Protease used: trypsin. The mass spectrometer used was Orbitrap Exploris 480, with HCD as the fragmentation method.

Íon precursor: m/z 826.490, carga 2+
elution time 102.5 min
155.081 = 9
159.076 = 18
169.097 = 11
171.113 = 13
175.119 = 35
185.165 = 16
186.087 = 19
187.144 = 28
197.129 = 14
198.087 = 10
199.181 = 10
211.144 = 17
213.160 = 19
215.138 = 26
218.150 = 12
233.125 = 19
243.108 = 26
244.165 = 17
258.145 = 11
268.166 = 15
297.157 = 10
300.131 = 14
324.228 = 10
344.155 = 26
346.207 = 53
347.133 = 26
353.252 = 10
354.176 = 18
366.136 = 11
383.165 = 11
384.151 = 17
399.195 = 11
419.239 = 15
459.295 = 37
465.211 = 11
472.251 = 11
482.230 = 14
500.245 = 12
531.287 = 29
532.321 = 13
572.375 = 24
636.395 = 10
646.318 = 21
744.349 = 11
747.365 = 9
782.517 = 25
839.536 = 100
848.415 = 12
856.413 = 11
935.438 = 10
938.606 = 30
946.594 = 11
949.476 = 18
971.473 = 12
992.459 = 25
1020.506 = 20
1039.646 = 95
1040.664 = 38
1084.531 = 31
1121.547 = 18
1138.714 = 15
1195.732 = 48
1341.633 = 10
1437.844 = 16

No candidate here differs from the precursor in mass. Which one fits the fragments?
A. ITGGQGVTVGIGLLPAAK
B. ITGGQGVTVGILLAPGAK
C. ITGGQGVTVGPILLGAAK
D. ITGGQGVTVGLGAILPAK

It's C: ITGGQGVTVGPILLGAAK. Totals of matched b and y ions: 9 for A, 9 for B, 12 for C and 9 for D.

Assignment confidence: 99%
What each peak is:
internal GP: 155.081
internal TG: 159.076
internal LG: 171.113
internal GQ: 186.087
a2: 187.144
b2-H2O: 197.129
internal PI: 211.144
b2: 215.138
y2: 218.150
internal GGQ: 243.108
a3: 244.165
internal GVT: 258.145
internal GPI: 268.166
internal GGQG: 300.131
internal PIL: 324.228
internal TGGQ: 344.155
y4: 346.207
y5: 459.295
y6: 572.375
y8: 782.517
y9: 839.536
y10: 938.606
y11: 1039.646
y12: 1138.714
y13: 1195.732
y16: 1437.844